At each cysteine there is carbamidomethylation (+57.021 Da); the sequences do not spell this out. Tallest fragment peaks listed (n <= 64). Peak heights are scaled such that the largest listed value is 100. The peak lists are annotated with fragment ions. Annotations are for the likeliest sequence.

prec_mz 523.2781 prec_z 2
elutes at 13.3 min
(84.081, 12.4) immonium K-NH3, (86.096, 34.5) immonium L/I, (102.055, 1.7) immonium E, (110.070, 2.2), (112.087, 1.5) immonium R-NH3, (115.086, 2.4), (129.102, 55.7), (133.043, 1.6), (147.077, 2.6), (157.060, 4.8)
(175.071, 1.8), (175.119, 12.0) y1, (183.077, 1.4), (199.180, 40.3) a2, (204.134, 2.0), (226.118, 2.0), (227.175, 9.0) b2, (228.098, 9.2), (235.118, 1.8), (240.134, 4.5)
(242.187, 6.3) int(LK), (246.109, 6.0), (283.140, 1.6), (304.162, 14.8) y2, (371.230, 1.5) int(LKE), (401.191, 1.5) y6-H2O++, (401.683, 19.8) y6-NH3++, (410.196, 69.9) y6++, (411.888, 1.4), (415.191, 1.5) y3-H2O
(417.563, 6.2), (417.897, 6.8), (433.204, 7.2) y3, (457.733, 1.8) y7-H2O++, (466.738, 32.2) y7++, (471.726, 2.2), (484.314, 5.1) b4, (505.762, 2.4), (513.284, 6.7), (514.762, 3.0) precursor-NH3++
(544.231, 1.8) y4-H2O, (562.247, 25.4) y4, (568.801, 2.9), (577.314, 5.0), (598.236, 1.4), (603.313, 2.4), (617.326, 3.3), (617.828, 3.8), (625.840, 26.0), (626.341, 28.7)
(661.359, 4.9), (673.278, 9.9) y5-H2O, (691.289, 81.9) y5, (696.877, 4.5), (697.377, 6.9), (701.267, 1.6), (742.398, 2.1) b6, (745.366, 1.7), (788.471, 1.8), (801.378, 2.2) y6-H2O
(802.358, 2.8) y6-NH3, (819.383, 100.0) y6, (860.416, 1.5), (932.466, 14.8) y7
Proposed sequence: LLKEEEER
Reliability: 99%
Modified residues: none | Formula: C44H76N12O17 | Share of listed intensity explained: 70% | Bonds covered: 7 of 7 | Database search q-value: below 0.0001 | Protein match: Eukaryotic translation initiation factor 5B (TGME49_214270, S8GDQ5) | Location: 328-335 | Measured neutral mass: 1044.542 Da | Residues the ladder does not order: none

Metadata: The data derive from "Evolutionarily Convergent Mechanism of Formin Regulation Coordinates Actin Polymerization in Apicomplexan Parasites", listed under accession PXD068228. Biological source: Toxoplasma gondii ME49. Experimental condition: strain: ME49; extract: in-gel tryptic digest. Proteins were proteolysed with trypsin. What were the spectra measured on? Orbitrap Eclipse.